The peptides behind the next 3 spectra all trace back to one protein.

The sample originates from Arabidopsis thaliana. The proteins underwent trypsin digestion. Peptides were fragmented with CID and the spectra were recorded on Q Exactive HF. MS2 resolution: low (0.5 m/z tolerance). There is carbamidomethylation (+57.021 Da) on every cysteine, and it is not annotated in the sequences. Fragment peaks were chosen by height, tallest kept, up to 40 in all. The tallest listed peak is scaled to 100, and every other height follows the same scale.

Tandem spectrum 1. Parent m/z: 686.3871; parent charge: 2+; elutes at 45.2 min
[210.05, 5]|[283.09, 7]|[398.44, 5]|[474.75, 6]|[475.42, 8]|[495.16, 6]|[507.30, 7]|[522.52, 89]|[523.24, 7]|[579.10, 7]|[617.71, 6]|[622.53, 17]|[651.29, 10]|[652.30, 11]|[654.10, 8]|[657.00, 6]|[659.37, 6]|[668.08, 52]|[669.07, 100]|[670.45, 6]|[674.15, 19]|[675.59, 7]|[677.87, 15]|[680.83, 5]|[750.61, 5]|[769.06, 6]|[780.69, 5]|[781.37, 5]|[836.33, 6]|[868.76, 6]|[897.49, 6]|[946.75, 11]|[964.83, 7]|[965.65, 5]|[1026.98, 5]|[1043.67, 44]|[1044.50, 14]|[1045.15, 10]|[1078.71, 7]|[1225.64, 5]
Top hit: GASLPPKEANLFK
Certainty: 0.99
Other contenders: none in contention
What each peak is: a5 at 398.44, y9²⁺ at 522.52, b6 at 523.24, y10²⁺ at 579.10, y11²⁺ at 622.53, b7 at 651.29, b8 at 780.69, y8 at 946.75, y9 at 1043.67, y9 isotope at 1044.50, b11 at 1078.71

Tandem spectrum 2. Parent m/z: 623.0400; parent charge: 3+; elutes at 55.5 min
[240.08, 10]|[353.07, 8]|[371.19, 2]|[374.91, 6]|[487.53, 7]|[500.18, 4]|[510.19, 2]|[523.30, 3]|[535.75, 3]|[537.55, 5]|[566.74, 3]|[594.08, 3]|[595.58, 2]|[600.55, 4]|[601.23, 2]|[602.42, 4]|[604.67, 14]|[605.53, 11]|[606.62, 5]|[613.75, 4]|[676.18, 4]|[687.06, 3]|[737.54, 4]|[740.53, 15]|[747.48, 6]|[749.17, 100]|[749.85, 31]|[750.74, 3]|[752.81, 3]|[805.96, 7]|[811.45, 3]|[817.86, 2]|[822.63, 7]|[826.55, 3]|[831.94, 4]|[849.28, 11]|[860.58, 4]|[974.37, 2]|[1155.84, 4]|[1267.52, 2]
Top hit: [+42.0106]-GASLPPKEANLFKLIVK
Certainty: 0.99
Other contenders: none in contention
What each peak is: b3-H2O at 240.08, b4-H2O at 353.07, b4 at 371.19, y9²⁺ at 523.30, y5 at 600.55, y6 at 747.48, y13²⁺ at 749.17, b15²⁺ at 811.45, b8 at 822.63, y15²⁺ at 849.28, y7 at 860.58, b12 at 1267.52

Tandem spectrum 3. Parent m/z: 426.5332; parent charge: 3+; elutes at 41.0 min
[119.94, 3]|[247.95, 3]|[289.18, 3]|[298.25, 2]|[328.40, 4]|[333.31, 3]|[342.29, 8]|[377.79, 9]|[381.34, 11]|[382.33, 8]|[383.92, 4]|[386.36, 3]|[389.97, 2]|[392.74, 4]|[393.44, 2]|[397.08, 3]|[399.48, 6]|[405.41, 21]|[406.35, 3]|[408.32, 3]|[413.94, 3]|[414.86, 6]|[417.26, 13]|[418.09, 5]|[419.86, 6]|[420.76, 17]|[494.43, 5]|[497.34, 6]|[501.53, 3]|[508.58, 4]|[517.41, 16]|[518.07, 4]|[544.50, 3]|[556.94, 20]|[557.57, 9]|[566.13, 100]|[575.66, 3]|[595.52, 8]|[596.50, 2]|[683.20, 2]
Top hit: FPDHGETLSM[+15.9949]K
Certainty: 0.99
Other contenders: none in contention
What each peak is: y5²⁺ at 298.25, y10³⁺ at 377.79, y3 at 381.34, prec-H2O³⁺ at 420.76, y4 at 494.43, b4 at 497.34, y9²⁺ at 517.41, y10-H2O²⁺ at 556.94, b10-H2O²⁺ or y10-NH3²⁺ at 557.57, y10²⁺ at 566.13, y5 at 595.52, y5 isotope at 596.50

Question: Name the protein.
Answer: N-terminal acetyltransferase A complex auxiliary subunit NAA15 (NAA15, Q8VZM1).

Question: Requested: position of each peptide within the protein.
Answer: GASLPPKEANLFK (2-14), GASLPPKEANLFKLIVK (2-18), FPDHGETLSMK (39-49).

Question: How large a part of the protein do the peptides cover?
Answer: They account for 28 of the protein's 897 residues (3%).